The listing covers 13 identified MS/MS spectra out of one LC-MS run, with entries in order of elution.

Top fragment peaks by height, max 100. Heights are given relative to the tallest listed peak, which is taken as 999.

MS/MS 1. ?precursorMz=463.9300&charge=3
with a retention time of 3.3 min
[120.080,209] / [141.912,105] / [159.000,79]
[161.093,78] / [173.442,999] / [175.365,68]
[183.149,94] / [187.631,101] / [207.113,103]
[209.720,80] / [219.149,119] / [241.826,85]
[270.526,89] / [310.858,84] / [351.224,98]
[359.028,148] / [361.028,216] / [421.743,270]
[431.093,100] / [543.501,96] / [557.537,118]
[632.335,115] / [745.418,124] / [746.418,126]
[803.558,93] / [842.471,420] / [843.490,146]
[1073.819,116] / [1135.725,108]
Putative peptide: TSFVLPLEEAKR [90%]
Molecular formula: C63H104N16O19; Bonds covered: 4 of 11; Taxon: Mus musculus
What each peak is: 187.63 y3(2+), 632.34 y5, 745.42 y6, 842.47 y7, 421.74 y7(2+), 161.09 a2, 120.08 F immonium

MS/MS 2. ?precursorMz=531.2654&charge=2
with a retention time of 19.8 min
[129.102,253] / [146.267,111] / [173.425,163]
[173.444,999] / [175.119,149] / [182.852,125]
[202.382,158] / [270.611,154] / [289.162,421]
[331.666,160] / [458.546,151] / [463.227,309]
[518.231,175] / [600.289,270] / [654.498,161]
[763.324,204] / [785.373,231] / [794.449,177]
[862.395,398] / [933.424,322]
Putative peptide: KAVETEDNR [99%]
Molecular formula: C42H72N14O18; Bonds covered: 5 of 8
What each peak is: 175.12 y1, 289.16 y2, 763.32 y6, 862.40 y7, 933.42 y8

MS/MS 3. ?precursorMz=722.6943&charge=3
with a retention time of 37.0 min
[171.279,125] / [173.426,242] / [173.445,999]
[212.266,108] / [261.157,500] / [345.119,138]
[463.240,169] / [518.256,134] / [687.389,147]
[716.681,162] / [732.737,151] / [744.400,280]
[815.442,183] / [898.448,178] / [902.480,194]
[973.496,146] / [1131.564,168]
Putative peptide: LRQEQENHGTASAGPTLSNR [90%]
Molecular formula: C87H144N32O33; Bonds covered: 7 of 19; Taxon: Mus musculus
What each peak is: 687.39 y6, 744.40 y7, 815.44 y8, 902.48 y9, 973.50 y10, 1131.56 y12, 898.45 b7, 518.26 b8(2+), 716.68 precursor-H2O(3+)

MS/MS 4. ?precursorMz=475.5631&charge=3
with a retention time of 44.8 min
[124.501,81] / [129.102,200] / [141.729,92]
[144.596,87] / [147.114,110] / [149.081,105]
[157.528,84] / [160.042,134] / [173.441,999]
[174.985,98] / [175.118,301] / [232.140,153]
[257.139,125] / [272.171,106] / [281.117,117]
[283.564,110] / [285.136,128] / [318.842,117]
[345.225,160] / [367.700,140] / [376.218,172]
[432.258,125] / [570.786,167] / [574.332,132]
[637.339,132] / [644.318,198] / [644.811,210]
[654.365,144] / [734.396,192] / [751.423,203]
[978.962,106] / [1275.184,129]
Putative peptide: HFEEMPPERPR [99%]
Molecular formula: C62H93N19O18S; Bonds covered: 6 of 10; Taxon: Mus musculus
What each peak is: 175.12 y1, 272.17 y2, 654.37 y5, 751.42 y6, 376.22 y6(2+), 570.79 y9(2+), 644.32 y10(2+), 285.14 b2, 637.34 y5-NH3, 734.40 y6-NH3, 367.70 y6-NH3(2+), 257.14 a2

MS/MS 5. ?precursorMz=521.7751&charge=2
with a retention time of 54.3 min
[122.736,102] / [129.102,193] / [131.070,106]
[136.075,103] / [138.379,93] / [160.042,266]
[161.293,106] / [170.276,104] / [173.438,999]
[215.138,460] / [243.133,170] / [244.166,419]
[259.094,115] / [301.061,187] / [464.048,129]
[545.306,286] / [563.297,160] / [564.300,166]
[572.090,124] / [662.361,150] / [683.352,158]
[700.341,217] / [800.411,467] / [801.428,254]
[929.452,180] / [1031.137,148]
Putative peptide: LEEDGALAPK [90%]
Molecular formula: C45H75N11O17; Bonds covered: 3 of 9; Taxon: Mus musculus
What each peak is: 244.17 y2, 800.41 y8, 929.45 y9, 243.13 b2, 129.10 y1-H2O, 215.14 a2

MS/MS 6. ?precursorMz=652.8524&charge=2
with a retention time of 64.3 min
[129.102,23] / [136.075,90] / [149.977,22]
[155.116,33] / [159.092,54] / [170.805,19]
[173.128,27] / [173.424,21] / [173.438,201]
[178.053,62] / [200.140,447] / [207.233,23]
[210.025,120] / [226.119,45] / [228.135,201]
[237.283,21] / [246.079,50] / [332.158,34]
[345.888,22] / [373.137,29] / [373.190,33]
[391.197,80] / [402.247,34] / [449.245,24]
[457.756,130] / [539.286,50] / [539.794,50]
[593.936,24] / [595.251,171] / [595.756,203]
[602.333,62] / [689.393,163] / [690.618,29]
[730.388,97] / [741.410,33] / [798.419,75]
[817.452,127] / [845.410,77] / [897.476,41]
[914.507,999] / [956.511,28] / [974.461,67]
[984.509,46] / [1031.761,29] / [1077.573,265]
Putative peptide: NIYPQSTVVQR [99%]
Molecular formula: C57H93N17O18; Bonds covered: 5 of 10; Taxon: Mus musculus
What each peak is: 402.25 y3, 689.39 y6, 817.45 y7, 914.51 y8, 457.76 y8(2+), 1077.57 y9, 539.29 y9(2+), 228.14 b2, 391.20 b3, 897.48 y8-NH3, 449.25 y8-NH3(2+), 373.19 b3-H2O, 984.51 b9-H2O, 200.14 a2, 226.12 internal PQ, 136.08 Y immonium

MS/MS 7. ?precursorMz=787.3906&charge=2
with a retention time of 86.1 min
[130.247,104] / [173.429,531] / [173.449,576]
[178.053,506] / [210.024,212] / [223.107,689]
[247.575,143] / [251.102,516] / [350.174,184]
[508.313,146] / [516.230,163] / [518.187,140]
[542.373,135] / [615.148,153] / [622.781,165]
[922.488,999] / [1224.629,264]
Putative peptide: SYVSSQPSTETFLK [90%]
Molecular formula: C70H108N16O25; Bonds covered: 4 of 13; Taxon: Mus musculus
What each peak is: 508.31 y4, 922.49 y8, 251.10 b2, 350.17 b3, 223.11 a2, 516.23 internal PSTET

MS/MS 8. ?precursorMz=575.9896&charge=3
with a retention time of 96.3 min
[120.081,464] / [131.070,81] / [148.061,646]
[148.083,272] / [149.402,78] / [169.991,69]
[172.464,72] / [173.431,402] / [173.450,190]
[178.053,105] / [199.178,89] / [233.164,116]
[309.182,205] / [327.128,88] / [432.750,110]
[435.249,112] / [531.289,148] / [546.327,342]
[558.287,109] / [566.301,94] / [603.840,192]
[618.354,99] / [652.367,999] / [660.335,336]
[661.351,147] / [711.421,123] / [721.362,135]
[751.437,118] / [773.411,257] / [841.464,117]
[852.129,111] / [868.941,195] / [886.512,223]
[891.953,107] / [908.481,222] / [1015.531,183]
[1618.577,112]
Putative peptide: KLNQNIELLEDQIR [90%]
Molecular formula: C74H128N22O25; Bonds covered: 5 of 13; Taxon: Mus musculus
What each peak is: 531.29 y4, 660.34 y5, 773.41 y6, 886.51 y7, 1015.53 y8, 711.42 b6, 435.25 y7-NH3(2+)

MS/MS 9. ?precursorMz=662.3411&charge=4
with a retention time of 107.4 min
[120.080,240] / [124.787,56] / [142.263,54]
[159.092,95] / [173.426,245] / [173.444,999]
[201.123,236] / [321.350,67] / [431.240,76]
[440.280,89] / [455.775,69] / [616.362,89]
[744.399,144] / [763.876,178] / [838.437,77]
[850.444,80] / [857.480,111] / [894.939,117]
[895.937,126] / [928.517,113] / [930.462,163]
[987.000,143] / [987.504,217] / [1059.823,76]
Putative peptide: EVFGQLLADQAHGHSQALEALQQR [90%]
Molecular formula: C114H180N36O37; Bonds covered: 7 of 23; Taxon: Mus musculus
What each peak is: 431.24 y3, 744.40 y6, 857.48 y7, 928.52 y8, 894.94 y16(2+), 930.46 y17(2+), 987.00 y18(2+), 201.12 a2, 120.08 F immonium, 987.50 y18(2+) 13C

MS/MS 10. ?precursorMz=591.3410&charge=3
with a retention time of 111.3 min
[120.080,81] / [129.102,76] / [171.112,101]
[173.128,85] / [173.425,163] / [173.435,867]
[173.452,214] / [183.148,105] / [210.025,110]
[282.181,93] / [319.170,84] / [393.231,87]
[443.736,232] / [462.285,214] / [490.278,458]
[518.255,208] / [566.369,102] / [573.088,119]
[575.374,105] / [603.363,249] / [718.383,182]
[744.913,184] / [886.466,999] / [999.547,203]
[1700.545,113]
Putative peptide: LGLPLAAHLPASLGGEGAK [90%]
Molecular formula: C80H134N22O23; Bonds covered: 6 of 18; Taxon: Mus musculus
What each peak is: 518.26 y6, 718.38 y8, 886.47 y10, 443.74 y10(2+), 999.55 y11, 744.91 y16(2+), 171.11 b2, 129.10 y1-H2O, 282.18 internal PLA, 490.28 internal PLAAH, 603.36 internal PLAAHL

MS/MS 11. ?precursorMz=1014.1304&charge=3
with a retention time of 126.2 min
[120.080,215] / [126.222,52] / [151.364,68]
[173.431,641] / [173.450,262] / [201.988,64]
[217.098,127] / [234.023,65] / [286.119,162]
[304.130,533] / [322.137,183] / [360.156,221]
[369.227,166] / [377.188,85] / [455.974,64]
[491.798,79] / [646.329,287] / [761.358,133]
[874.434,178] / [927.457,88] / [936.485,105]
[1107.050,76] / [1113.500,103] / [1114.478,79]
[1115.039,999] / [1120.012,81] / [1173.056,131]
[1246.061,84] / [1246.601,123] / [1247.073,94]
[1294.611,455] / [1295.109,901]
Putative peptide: FSSMPFDPMERPTSQADLELDYNPPR [90%]
Molecular formula: C133H198N34O44S2; Bonds covered: 8 of 25; Taxon: Mus musculus
What each peak is: 369.23 y3, 646.33 y5, 761.36 y6, 874.43 y7, 1115.04 y19(2+), 1246.06 y21(2+), 1294.61 y22(2+), 322.14 b3, 927.46 y16-H2O(2+), 217.10 b2-H2O, 304.13 b3-H2O, 360.16 internal PFD, 120.08 F immonium, 1295.11 y22(2+) 13C

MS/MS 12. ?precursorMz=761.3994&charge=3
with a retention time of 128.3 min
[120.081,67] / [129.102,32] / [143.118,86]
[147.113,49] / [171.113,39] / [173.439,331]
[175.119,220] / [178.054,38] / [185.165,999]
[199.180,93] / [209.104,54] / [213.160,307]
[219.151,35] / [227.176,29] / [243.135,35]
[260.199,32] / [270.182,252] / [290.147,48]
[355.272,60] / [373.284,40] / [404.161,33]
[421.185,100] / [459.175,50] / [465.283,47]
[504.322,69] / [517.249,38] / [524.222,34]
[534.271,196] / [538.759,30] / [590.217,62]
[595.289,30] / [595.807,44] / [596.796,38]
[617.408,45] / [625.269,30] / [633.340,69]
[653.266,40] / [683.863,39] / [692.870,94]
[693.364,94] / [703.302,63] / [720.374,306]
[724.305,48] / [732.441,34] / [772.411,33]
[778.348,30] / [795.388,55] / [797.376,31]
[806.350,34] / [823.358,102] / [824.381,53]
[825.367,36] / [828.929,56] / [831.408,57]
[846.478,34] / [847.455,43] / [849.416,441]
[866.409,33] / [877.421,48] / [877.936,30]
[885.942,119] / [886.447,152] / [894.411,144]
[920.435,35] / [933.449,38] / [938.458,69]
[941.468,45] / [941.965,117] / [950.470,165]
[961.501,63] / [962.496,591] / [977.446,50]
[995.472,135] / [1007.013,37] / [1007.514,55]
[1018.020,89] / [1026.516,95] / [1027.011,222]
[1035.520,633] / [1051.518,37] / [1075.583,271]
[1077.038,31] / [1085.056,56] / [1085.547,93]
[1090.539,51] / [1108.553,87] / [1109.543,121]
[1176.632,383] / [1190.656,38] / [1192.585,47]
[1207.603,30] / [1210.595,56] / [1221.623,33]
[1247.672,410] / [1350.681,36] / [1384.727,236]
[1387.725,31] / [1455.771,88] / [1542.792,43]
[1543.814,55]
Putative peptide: LVGLENNSAHATLIESVLMDR [99%]
Molecular formula: C97H164N28O33S; Bonds covered: 20 of 20; Taxon: Mus musculus
What each peak is: 175.12 y1, 290.15 y2, 421.19 y3, 534.27 y4, 633.34 y5, 720.37 y6, 849.42 y7, 962.50 y8, 1075.58 y9, 1176.63 y10, 1247.67 y11, 1384.73 y12, 692.87 y12(2+), 1455.77 y13, 1542.79 y14, 828.93 y15(2+), 885.94 y16(2+), 950.47 y17(2+), 1007.01 y18(2+), 1085.06 y20(2+), 213.16 b2, 270.18 b3, 1035.52 b10, 1207.60 b12, 404.16 y3-NH3, 517.25 y4-NH3, 831.41 y7-H2O, 683.86 y12-H2O(2+), 941.47 y17-H2O(2+), 941.97 y17-NH3(2+), 1026.52 y19-H2O(2+), 1027.01 y19-NH3(2+), 185.17 a2, 143.12 internal GL-CO, 171.11 internal GL, 199.18 internal LI-CO, 209.10 internal AH, 227.18 internal LI, 243.14 internal LE, 886.45 y16(2+) 13C, 1007.51 y18(2+) 13C

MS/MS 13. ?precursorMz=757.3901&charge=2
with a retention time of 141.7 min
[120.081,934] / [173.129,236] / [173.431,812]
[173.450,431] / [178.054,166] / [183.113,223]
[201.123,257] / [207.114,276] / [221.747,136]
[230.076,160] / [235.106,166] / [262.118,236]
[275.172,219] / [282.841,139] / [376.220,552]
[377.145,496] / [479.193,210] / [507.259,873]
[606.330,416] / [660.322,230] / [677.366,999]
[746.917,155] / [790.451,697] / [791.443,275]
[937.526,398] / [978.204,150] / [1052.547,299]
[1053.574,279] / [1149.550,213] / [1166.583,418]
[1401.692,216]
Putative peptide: ISFNDFLAVMTQK [99%]
Molecular formula: C69H108N16O20S; Bonds covered: 10 of 12; Taxon: Mus musculus
What each peak is: 275.17 y2, 376.22 y3, 507.26 y4, 606.33 y5, 677.37 y6, 790.45 y7, 937.53 y8, 1052.55 y9, 1166.58 y10, 201.12 b2, 183.11 b2-H2O, 173.13 a2, 207.11 internal SF-CO, 230.08 internal ND, 235.11 internal SF, 262.12 internal FN, 377.15 internal FND, 120.08 F immonium

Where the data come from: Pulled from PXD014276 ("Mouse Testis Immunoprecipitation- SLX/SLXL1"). Origin (species): Mus musculus. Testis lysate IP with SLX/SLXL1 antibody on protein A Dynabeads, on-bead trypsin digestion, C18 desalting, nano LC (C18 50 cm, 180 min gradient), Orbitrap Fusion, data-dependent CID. The digest was prepared with trypsin. Peptides were fragmented with HCD.